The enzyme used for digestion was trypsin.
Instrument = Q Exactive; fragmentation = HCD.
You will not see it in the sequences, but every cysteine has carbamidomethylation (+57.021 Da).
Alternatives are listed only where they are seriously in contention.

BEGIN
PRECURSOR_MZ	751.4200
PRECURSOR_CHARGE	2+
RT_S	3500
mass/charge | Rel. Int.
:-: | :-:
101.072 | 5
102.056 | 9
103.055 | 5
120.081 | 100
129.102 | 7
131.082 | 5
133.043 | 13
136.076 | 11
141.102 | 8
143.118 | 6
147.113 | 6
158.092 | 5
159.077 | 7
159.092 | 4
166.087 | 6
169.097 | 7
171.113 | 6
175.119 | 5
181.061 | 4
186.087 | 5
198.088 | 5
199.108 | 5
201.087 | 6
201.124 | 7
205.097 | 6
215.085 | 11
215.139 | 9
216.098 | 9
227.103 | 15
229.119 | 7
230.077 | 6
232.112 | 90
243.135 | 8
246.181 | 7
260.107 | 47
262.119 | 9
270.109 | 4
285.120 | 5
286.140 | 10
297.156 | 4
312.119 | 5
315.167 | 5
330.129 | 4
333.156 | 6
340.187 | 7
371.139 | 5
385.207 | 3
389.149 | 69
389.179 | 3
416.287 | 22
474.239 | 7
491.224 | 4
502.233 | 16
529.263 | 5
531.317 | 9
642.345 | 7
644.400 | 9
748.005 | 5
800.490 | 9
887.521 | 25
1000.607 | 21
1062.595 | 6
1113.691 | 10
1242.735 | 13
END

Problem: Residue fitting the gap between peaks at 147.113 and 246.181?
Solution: Subtraction gives 99.068, which matches the residue mass of valine (V) (99.068).

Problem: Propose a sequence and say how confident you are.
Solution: CVEIISGVIDGLVK
Match confidence: very strong
Alternative assignments: none close

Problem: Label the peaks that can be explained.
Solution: a2 232.112 | b3 389.149 | b2 260.107 | y9 887.521 | y4 416.287 | y10 1000.607 | b4 502.233 | y12 1242.735 | a1 133.043 | int(IDG) 286.140 | y11 1113.691 | y5 531.317 | imm(E) 102.056 | y6 644.400 | y8 800.490 | int(EI-CO) 215.139 | int(EI) 243.135 | y2 246.181 | y1-H2O 129.102 | int(IS) 201.124 | a4 474.239 | int(VE) 229.119 | y1 147.113 | int(GL-CO) 143.118 | int(GL) 171.113 | b3-H2O 371.139 | int(GVID) 385.207

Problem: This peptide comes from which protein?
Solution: Ornithine aminotransferase (BOX15_Mlig010577g1, A0A267EC70), residues 431 to 444 (shared; other genes: 4).

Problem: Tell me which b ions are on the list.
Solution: b2, b3 and b4.

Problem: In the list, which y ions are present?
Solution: y1, y2, y4, y5, y6, y8, y9, y10, y11 and y12.

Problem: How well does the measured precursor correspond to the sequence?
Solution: Calculation gives m/z 751.4184, hence an error of +2.2 ppm.